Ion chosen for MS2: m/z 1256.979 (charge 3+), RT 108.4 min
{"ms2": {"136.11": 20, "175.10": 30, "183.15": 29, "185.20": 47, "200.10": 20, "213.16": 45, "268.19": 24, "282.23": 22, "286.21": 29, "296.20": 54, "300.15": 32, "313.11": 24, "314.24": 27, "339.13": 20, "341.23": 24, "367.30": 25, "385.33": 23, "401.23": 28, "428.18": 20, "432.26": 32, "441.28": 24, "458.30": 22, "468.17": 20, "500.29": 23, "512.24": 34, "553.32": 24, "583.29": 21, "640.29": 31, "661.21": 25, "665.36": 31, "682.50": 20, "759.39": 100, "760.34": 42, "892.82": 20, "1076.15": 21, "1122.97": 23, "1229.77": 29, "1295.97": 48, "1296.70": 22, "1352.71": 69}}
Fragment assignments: [(175.10, "y1 +R"), (432.26, "y4 +ASV"), (759.39, "y7 +PDD"), (1295.97, "y24++"), (213.16, "b2 +IV"), (314.24, "b3 +T"), (385.33, "b4 +A"), (583.29, "b6 +PT"), (296.20, "b3-H2O"), (367.30, "b4-H2O"), (185.20, "a2"), (286.21, "a3"), (136.11, "Imm-Y"), (760.34, "y7 13C")]
Rank 1: IVTAPTNGAAGIIPAVLYYALHYTPQGAADPDDASVR - 0.60

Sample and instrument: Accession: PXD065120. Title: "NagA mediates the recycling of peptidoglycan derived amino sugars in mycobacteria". The sample originates from Mycolicibacterium smegmatis. Recorded for this sample: material: whole cells; medium: Middlebrook 7H9; time: mid-exponential phase (OD600 0.8); genotype: nagA deletion mutant. The digesting enzyme was trypsin. Measured on Orbitrap Fusion. Fragments were measured at unit resolution, so match them within 0.5 m/z.